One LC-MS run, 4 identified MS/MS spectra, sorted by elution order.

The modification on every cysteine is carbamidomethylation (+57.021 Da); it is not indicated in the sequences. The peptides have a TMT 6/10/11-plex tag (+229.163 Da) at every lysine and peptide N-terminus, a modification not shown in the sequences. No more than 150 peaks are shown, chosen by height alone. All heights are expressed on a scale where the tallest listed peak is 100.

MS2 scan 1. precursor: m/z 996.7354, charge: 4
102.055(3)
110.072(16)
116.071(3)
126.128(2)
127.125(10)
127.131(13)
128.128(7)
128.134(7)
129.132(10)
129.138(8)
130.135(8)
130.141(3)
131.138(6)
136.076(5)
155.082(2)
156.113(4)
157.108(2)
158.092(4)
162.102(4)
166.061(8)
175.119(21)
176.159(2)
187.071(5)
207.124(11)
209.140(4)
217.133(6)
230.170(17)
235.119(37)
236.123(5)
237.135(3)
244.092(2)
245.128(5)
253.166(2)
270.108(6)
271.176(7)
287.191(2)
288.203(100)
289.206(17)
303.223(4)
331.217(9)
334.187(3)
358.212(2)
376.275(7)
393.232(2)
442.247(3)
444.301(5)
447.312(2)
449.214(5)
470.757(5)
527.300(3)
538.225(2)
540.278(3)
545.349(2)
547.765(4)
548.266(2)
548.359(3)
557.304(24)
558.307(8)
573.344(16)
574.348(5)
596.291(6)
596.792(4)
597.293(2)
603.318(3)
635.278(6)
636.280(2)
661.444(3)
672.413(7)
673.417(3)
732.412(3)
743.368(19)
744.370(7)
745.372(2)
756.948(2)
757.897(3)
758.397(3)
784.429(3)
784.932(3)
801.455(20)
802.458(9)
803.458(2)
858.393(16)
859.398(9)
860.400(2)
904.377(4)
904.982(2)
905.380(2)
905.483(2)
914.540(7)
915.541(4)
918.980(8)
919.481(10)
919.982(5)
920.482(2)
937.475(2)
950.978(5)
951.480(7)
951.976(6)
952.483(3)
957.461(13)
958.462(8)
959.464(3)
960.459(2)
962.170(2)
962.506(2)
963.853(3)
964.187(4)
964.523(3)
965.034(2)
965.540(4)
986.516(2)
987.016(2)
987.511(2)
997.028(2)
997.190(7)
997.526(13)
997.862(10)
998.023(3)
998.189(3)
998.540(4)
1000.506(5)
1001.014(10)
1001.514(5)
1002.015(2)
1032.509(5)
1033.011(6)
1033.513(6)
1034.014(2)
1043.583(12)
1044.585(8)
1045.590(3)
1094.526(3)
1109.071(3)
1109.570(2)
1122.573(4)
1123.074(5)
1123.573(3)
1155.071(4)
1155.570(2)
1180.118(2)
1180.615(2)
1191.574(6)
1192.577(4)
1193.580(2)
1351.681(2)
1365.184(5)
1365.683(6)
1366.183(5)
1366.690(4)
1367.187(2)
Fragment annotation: 175.119 -> y1, 288.203 -> y2, 557.304 -> y5, 743.368 -> y7, 858.393 -> y8, 957.461 -> y9, 1094.526 -> y10, 547.765 -> y10++, 1191.574 -> y11, 596.291 -> y11++, 331.217 -> b1, 444.301 -> b2, 573.344 -> b3, 672.413 -> b4, 801.455 -> b5, 914.540 -> b6, 1043.583 -> b7, 784.429 -> b12++, 950.978 -> b15++, 1032.509 -> b16++, 157.108 -> y1-H2O, 158.092 -> y1-NH3, 271.176 -> y2-NH3, 540.278 -> y5-NH3, 303.223 -> a1, 545.349 -> a3, 155.082 -> int(PG), 187.071 -> int(GE), 207.124 -> int(PH-CO), 209.140 -> int(HV-CO), 217.133 -> int(PF-CO), 235.119 -> int(PH), 237.135 -> int(HV), 244.092 -> int(GEG), 245.128 -> int(PF), 270.108 -> int(PGD), 334.187 -> int(PHV), 358.212 -> int(PFI), 449.214 -> int(PHVD), 635.278 -> int(PHVDGE), 102.055 -> E immonium, 110.072 -> H immonium, 136.076 -> Y immonium, 230.170 -> tag ion, 126.128 -> reporter, 127.125 -> reporter, 127.131 -> reporter, 128.128 -> reporter, 128.134 -> reporter, 129.132 -> reporter, 129.138 -> reporter, 130.135 -> reporter, 130.141 -> reporter, 131.138 -> reporter, 236.123 -> int(PH) isotope, 289.206 -> y2 isotope, 548.266 -> y10++ isotope, 558.307 -> y5 isotope, 574.348 -> b3 isotope, 596.792 -> y11++ isotope, 597.293 -> y11++ 2nd isotope, 636.280 -> int(PHVDGE) isotope, 673.417 -> b4 isotope, 744.370 -> y7 isotope, 745.372 -> y7 2nd isotope, 784.932 -> b12++ isotope, 802.458 -> b5 isotope, 803.458 -> b5 2nd isotope, 859.398 -> y8 isotope, 860.400 -> y8 2nd isotope, 915.541 -> b6 isotope, 951.480 -> b15++ isotope, 951.976 -> b15++ 2nd isotope, 952.483 -> b15++ 3rd isotope, 958.462 -> y9 isotope, 959.464 -> y9 2nd isotope, 960.459 -> y9 3rd isotope, 1033.011 -> b16++ isotope, 1033.513 -> b16++ 2nd isotope, 1034.014 -> b16++ 3rd isotope, 1044.585 -> b7 isotope, 1045.590 -> b7 2nd isotope, 1192.577 -> y11 isotope, 1193.580 -> y11 2nd isotope
Best hit: TLEVEIEPGVRDGM[+15.9949]EYPFIGEGEPHVDGEPGDLR
Conf.: 99%
Not ruled out: n/a
Modifications: oxidation on M14 | Monoisotopic mass: 3982.9098 Da | Matched intensity: 73% | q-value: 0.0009 | Protein: DnaJ homolog subfamily B member 11 (Dnajb11, Q99KV1)

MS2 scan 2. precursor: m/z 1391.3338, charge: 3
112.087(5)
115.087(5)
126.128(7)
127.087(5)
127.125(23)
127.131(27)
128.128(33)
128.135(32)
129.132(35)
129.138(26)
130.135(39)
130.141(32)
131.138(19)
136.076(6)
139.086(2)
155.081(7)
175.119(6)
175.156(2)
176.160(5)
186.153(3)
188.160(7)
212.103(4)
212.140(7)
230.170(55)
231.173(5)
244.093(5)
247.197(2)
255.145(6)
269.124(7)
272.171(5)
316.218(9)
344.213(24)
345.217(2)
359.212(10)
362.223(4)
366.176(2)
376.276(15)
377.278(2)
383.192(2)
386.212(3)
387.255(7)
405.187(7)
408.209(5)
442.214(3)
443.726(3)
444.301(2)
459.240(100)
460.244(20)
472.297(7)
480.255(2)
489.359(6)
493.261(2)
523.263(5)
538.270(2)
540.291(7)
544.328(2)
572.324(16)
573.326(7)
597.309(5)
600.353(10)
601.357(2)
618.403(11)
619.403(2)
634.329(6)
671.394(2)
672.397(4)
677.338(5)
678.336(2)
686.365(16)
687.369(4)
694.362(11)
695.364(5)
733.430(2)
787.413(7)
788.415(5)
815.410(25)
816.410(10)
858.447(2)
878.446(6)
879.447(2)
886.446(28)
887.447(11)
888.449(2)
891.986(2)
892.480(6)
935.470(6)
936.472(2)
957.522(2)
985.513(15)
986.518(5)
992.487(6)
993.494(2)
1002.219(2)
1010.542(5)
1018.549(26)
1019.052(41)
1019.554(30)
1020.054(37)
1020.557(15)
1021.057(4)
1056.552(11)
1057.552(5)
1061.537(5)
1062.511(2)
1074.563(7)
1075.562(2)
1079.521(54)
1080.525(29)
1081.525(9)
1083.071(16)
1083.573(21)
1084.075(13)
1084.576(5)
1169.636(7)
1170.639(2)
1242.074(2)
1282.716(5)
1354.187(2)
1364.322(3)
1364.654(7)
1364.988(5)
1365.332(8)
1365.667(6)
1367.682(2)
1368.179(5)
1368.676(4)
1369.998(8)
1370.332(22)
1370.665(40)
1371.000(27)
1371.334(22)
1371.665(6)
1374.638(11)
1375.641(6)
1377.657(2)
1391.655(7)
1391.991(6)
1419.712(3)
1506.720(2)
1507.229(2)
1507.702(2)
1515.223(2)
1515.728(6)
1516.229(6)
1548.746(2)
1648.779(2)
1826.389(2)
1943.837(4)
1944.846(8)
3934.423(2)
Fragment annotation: 175.119 -> y1, 272.171 -> y2, 386.212 -> y4, 540.291 -> y6, 597.309 -> y7, 694.362 -> y8, 878.446 -> y10, 935.470 -> y11, 992.487 -> y12, 1079.521 -> y13, 344.213 -> b1, 459.240 -> b2, 572.324 -> b3, 686.365 -> b4, 815.410 -> b5, 886.446 -> b6, 985.513 -> b7, 1056.552 -> b8, 1169.636 -> b9, 1282.716 -> b10, 891.986 -> b14++, 1083.071 -> b18++, 1367.682 -> b23++, 255.145 -> y2-NH3, 523.263 -> y6-NH3, 677.338 -> y8-NH3, 1374.638 -> y16-CH4SO, 442.214 -> b2-NH3, 1074.563 -> b18-NH3++, 316.218 -> a1, 544.328 -> a3, 787.413 -> a5, 858.447 -> a6, 957.522 -> a7, 1369.998 -> p-CH4SO+++, 127.087 -> int(PG-CO), 155.081 -> int(PG), 212.103 -> int(GGP), 244.093 -> int(NE), 269.124 -> int(GPGG), 366.176 -> int(PGPGG), 383.192 -> int(PGLD), 112.087 -> R-NH3 immonium, 136.076 -> Y immonium, 230.170 -> tag ion, 126.128 -> reporter, 127.125 -> reporter, 127.131 -> reporter, 128.128 -> reporter, 128.135 -> reporter, 129.132 -> reporter, 129.138 -> reporter, 130.135 -> reporter, 130.141 -> reporter, 131.138 -> reporter, 231.173 -> tag ion isotope, 345.217 -> b1 isotope, 460.244 -> b2 isotope, 573.326 -> b3 isotope, 678.336 -> y8-NH3 isotope, 687.369 -> b4 isotope, 695.364 -> y8 isotope, 788.415 -> a5 isotope, 816.410 -> b5 isotope, 879.447 -> y10 isotope, 887.447 -> b6 isotope, 888.449 -> b6 2nd isotope, 936.472 -> y11 isotope, 986.518 -> b7 isotope, 993.494 -> y12 isotope, 1057.552 -> b8 isotope, 1080.525 -> y13 isotope, 1081.525 -> y13 2nd isotope, 1083.573 -> b18++ isotope, 1084.075 -> b18++ 2nd isotope, 1084.576 -> b18++ 3rd isotope, 1170.639 -> b9 isotope, 1368.179 -> b23++ isotope, 1368.676 -> b23++ 2nd isotope, 1370.332 -> p-CH4SO+++ isotope, 1370.665 -> p-CH4SO+++ 2nd isotope, 1371.000 -> p-CH4SO+++ 3rd isotope, 1375.641 -> y16-CH4SO isotope
Best hit: NDINEAVALLTNERPGLDYGGYEPM[+15.9949]DSGGPSPGPGGGPR
Conf.: 99%
Not ruled out: n/a
Modifications: oxidation on M25 | Monoisotopic mass: 4170.9756 Da | Matched intensity: 71% | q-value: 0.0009 | Protein: Ubiquitin carboxyl-terminal hydrolase 24 (Usp24, B1AY13)

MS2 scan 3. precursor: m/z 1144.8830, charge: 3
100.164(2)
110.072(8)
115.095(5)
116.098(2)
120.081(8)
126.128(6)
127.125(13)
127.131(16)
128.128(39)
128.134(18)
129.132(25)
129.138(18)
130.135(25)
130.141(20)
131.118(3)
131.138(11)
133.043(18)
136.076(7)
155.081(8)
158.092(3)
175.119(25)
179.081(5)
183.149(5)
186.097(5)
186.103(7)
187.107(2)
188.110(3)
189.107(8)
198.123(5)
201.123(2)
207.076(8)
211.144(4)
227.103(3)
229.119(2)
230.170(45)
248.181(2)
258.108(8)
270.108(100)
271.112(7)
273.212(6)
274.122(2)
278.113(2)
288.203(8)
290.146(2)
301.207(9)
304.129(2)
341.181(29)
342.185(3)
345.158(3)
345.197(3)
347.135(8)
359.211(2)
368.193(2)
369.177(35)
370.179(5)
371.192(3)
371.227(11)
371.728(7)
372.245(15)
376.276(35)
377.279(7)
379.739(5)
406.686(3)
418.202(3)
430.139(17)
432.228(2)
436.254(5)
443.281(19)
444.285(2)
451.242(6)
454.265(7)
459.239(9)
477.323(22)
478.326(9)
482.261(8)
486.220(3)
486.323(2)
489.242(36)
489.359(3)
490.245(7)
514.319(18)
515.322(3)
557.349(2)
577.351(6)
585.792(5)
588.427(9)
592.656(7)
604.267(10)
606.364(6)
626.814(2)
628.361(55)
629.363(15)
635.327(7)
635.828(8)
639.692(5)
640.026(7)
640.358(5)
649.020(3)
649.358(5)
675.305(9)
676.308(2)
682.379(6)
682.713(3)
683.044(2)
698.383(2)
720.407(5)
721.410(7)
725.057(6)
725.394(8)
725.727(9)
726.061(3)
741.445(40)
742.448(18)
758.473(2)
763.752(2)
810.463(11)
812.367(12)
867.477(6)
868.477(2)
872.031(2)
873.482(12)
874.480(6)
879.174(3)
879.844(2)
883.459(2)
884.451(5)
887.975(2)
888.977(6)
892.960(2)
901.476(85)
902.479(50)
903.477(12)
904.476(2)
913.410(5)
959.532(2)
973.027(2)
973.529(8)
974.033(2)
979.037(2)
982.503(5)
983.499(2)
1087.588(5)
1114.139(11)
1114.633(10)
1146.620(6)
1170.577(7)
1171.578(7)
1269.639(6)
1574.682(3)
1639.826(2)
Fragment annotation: 175.119 -> y1, 290.146 -> y2, 418.202 -> y3, 489.242 -> y4, 604.267 -> y5, 675.305 -> y6, 812.367 -> y7, 406.686 -> y7++, 913.410 -> y8, 301.207 -> b1, 372.245 -> b2, 443.281 -> b3, 514.319 -> b4, 628.361 -> b5, 741.445 -> b6, 901.476 -> b7, 1170.577 -> b10, 1269.639 -> b11, 158.092 -> y1-NH3, 1574.682 -> y15-CH4SO, 883.459 -> b7-H2O, 884.451 -> b7-NH3, 273.212 -> a1, 486.323 -> a4, 873.482 -> a7, 258.108 -> int(ADA), 270.108 -> int(PGD), 369.177 -> int(PGDV), 430.139 -> int(CPGD), 482.261 -> int(PGDVI), 110.072 -> H immonium, 120.081 -> F immonium, 133.043 -> C(cam) immonium, 230.170 -> tag ion, 126.128 -> reporter, 127.125 -> reporter, 127.131 -> reporter, 128.128 -> reporter, 128.134 -> reporter, 129.132 -> reporter, 129.138 -> reporter, 130.135 -> reporter, 130.141 -> reporter, 131.138 -> reporter, 271.112 -> int(PGD) isotope, 370.179 -> int(PGDV) isotope, 444.285 -> b3 isotope, 490.245 -> y4 isotope, 515.322 -> b4 isotope, 629.363 -> b5 isotope, 676.308 -> y6 isotope, 742.448 -> b6 isotope, 874.480 -> a7 isotope, 902.479 -> b7 isotope, 903.477 -> b7 2nd isotope, 904.476 -> b7 3rd isotope, 1171.578 -> b10 isotope
Best hit: AAAANLCPGDVILAIDGFGTESM[+15.9949]THADAQDR
Conf.: 99%
Not ruled out: n/a
Modifications: oxidation on M23 | Monoisotopic mass: 3431.6289 Da | Matched intensity: 65% | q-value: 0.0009 | Protein: PDZ and LIM domain protein 3 (Pdlim3, O70209)

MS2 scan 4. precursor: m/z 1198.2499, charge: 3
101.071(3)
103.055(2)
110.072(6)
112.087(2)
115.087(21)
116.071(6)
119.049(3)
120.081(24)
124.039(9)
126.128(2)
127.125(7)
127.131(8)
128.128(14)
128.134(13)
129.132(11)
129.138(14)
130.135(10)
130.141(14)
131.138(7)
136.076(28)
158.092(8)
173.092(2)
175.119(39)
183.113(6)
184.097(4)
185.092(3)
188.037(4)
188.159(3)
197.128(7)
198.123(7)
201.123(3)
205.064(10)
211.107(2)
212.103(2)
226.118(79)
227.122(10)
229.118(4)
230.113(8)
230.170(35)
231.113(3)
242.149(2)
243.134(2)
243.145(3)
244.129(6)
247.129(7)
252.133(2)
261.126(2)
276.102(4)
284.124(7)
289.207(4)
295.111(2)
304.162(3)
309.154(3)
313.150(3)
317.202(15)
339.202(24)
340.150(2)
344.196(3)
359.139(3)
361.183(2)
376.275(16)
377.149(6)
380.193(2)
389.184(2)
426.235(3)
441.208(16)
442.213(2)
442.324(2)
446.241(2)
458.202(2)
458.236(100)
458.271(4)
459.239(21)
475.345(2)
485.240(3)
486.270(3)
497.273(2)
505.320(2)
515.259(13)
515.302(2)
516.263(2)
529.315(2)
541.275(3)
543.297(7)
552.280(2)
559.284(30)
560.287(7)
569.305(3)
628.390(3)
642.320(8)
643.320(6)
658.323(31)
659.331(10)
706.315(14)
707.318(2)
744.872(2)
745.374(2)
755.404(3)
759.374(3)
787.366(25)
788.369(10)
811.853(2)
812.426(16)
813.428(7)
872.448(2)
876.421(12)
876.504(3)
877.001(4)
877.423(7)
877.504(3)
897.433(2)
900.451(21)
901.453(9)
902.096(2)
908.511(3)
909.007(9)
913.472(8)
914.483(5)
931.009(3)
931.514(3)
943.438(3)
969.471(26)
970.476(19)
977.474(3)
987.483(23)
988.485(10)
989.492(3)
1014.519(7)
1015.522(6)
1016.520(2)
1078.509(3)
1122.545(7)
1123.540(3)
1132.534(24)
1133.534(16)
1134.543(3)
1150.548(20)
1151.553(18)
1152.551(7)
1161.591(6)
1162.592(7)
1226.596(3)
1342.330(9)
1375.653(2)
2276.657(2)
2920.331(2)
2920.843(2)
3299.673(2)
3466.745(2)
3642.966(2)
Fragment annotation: 175.119 -> y1, 304.162 -> y2, 361.183 -> y3, 458.236 -> y4, 559.284 -> y5, 706.315 -> y6, 876.421 -> y8, 977.474 -> y9, 317.202 -> b1, 543.297 -> b3, 658.323 -> b4, 787.366 -> b5, 900.451 -> b6, 987.483 -> b7, 1150.548 -> b8, 1375.653 -> b10, 158.092 -> y1-NH3, 441.208 -> y4-NH3, 541.275 -> y5-H2O, 642.320 -> y6-CH4SO, 755.404 -> y7-CH4SO, 812.426 -> y8-CH4SO, 913.472 -> y9-CH4SO, 1014.519 -> y10-CH4SO, 1161.591 -> y11-CH4SO, 969.471 -> b7-H2O, 1132.534 -> b8-H2O, 289.207 -> a1, 515.302 -> a3, 759.374 -> a5, 1122.545 -> a8, 173.092 -> int(TA), 183.113 -> int(LS-H2O), 198.123 -> int(PQ-CO), 201.123 -> int(LS), 205.064 -> int(GM[+15.9949]), 212.103 -> int(TAG-H2O), 226.118 -> int(PQ), 230.113 -> int(TAG), 242.149 -> int(QL), 243.134 -> int(EL), 244.129 -> int(SGV), 261.126 -> int(YP), 276.102 -> int(AGM[+15.9949]), 284.124 -> int(PGE), 339.202 -> int(PQL), 377.149 -> int(TAGM[+15.9949]), 389.184 -> int(YPQ), 486.270 -> int(PQLF), 101.071 -> Q immonium, 112.087 -> R-NH3 immonium, 120.081 -> F immonium, 136.076 -> Y immonium, 230.170 -> tag ion, 126.128 -> reporter, 127.125 -> reporter, 127.131 -> reporter, 128.128 -> reporter, 128.134 -> reporter, 129.132 -> reporter, 129.138 -> reporter, 130.135 -> reporter, 130.141 -> reporter, 131.138 -> reporter, 227.122 -> int(PQ) isotope, 442.213 -> y4-NH3 isotope, 459.239 -> y4 isotope, 560.287 -> y5 isotope, 643.320 -> y6-CH4SO isotope, 659.331 -> b4 isotope, 707.318 -> y6 isotope, 788.369 -> b5 isotope, 813.428 -> y8-CH4SO isotope, 877.423 -> y8 isotope, 901.453 -> b6 isotope, 914.483 -> y9-CH4SO isotope, 970.476 -> b7-H2O isotope, 988.485 -> b7 isotope, 989.492 -> b7 2nd isotope, 1015.522 -> y10-CH4SO isotope, 1016.520 -> y10-CH4SO 2nd isotope, 1123.540 -> a8 isotope, 1133.534 -> b8-H2O isotope, 1134.543 -> b8-H2O 2nd isotope, 1151.553 -> b8 isotope, 1152.551 -> b8 2nd isotope, 1162.592 -> y11-CH4SO isotope
Best hit: SPEDELSYPQLFTAGM[+15.9949]LSGVFTTGIM[+15.9949]TPGER
Conf.: 99%
Not ruled out: n/a
Modifications: oxidation on M16 and oxidation on M26 | Monoisotopic mass: 3591.7316 Da | Matched intensity: 81% | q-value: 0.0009 | Protein: Mitochondrial carnitine/acylcarnitine carrier protein (Slc25a20, Q9Z2Z6)

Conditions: organism=Mus musculus. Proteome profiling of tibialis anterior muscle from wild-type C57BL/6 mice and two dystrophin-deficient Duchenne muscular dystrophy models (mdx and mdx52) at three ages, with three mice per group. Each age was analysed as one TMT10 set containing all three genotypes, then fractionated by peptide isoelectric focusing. The proteins had been digested by trypsin. MS2 spectra: HCD, acquired on Q Exactive.